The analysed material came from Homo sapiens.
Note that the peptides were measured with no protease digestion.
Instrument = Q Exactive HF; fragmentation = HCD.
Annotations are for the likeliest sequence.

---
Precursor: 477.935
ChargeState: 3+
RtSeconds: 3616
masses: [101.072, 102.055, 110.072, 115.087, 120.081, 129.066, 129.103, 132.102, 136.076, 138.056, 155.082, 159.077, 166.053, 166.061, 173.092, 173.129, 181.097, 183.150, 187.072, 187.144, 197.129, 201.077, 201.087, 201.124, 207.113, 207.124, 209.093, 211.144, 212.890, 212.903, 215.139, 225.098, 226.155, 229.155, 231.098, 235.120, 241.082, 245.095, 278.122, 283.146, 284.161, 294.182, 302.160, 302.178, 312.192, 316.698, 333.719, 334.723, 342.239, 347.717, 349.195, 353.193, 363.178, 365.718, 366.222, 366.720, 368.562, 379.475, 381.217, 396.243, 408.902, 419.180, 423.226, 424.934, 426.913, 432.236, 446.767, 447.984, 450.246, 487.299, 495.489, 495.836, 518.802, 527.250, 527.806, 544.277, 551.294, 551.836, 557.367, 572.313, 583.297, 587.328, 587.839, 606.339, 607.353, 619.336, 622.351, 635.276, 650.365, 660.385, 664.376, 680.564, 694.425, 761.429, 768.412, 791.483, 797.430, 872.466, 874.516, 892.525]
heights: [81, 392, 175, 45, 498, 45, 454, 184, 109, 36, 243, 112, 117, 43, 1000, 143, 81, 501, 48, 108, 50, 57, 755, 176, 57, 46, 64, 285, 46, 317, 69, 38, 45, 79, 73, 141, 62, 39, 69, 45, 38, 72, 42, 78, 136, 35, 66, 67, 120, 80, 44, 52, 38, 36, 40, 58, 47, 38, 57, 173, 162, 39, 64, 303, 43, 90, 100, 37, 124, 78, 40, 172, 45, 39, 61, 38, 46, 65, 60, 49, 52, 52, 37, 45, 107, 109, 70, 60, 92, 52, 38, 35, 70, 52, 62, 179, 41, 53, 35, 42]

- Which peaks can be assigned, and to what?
  y1 +L 132.102, y3 +PI 342.239, y5 +SK 557.367, y6 +H 694.425, y6^2+ 347.717, y7 +P 791.483, y7^2+ 396.243, y8 +T 892.525, y8^2+ 446.767, y10^2+ +PI 551.836, b2 +AE 201.087, y8-H2O 874.516, y11-H2O^2+ 607.353, a2 173.092, int. PIT-H2O 294.182, int. PIT 312.192, int. HSK 353.193, int. PHSK 450.246, int. PHSKPI 660.385, immonium E 102.055, immonium H 110.072

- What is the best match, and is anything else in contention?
  AEEPITPHSKPIL (prob. 0.98)